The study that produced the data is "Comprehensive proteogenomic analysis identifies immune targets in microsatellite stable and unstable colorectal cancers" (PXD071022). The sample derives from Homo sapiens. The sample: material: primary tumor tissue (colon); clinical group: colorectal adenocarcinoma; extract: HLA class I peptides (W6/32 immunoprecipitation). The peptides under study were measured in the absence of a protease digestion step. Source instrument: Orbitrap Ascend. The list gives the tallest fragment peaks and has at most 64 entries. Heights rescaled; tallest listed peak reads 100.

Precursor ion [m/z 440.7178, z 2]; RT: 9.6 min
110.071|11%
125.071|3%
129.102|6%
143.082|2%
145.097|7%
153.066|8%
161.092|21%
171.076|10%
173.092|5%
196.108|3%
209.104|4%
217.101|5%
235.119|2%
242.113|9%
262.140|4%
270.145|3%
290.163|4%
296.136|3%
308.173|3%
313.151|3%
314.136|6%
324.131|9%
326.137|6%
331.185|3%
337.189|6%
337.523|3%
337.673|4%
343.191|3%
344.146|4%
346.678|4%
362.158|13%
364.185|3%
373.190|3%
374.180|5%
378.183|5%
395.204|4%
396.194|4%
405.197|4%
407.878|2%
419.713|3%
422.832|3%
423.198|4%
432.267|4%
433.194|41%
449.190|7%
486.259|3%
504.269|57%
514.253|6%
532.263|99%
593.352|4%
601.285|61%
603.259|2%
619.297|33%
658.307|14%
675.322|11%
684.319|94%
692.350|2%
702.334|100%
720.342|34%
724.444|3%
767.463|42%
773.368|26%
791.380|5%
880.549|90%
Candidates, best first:
* HSHAVSTAA: very strong, 99%
Precursor mass error: +1.3 ppm; Matched intensity: 58%; Source protein: Host cell factor 1 (HCFC1, P51610); Location: 1233-1241; Observed mass: 879.421 Da; Order not fixed by the main ion series: H1-H3
Labelled peaks: 702.33 is b7-H2O; 532.26 is b5; 601.29 is b6-H2O; 504.27 is a5; 433.19 is b4; 720.34 is b7; 619.30 is b6; 773.37 is b8-H2O; 161.09 is y2; 362.16 is b3; 110.07 is H immonium; 145.10 is internal TA-CO; 514.25 is b5-H2O; 173.09 is internal TA; 217.10 is b4^2; 791.38 is b8; 395.20 is internal SHAV; 209.10 is internal HA; 405.20 is a4; 396.19 is b8^2; 262.14 is y3; 344.15 is b3-H2O; 296.14 is internal SHA; 308.17 is internal HAV; 692.35 is a7; 143.08 is y2-H2O